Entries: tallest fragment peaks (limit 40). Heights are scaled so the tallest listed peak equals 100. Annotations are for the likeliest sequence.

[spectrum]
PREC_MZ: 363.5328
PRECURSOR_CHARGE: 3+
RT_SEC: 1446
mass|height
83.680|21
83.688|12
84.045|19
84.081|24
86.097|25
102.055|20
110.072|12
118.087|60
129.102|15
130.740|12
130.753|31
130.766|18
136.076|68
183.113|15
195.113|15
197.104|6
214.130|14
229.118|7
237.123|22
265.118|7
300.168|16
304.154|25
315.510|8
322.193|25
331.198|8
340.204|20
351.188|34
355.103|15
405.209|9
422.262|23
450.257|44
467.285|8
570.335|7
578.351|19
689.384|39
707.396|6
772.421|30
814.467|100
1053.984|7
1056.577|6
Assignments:
118.087 → y(1)
214.130 → b(2)
351.188 → b(3)
450.257 → b(4)
578.351 → b(5)
340.204 → b(6)++
229.118 → y(2)-H2O
197.104 → b(2)-NH3
331.198 → b(6)-H2O++
422.262 → a(4)
84.045 → immonium E-H2O
84.081 → immonium K-NH3
102.055 → immonium E
110.072 → immonium H
136.076 → immonium Y
Rank 1: GRHVKTYEV, confident
Mods: none | Molecular formula: C48H77N15O14 | Bonds covered: 6 of 8 | From protein: DNA damage-binding protein 1 (DDB1, Q16531) | Organism: Homo sapiens

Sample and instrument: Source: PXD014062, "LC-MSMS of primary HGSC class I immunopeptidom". Sample species: Homo sapiens. Survey of the MHC class I immunopeptidome of primary high-grade serous ovarian cancer tumors to find tumor-specific antigens, including those from non-exonic and aberrantly expressed sequences. Each tumor was analysed separately, with some tumors injected twice; there are no treatment or control groups. Sample details: material: ovarian tumor tissue; clinical group: high-grade serous ovarian carcinoma; extract: MHC class I immunoprecipitated peptides (W6/32). Digestion enzyme: none used. Acquisition instrument: Q Exactive HF.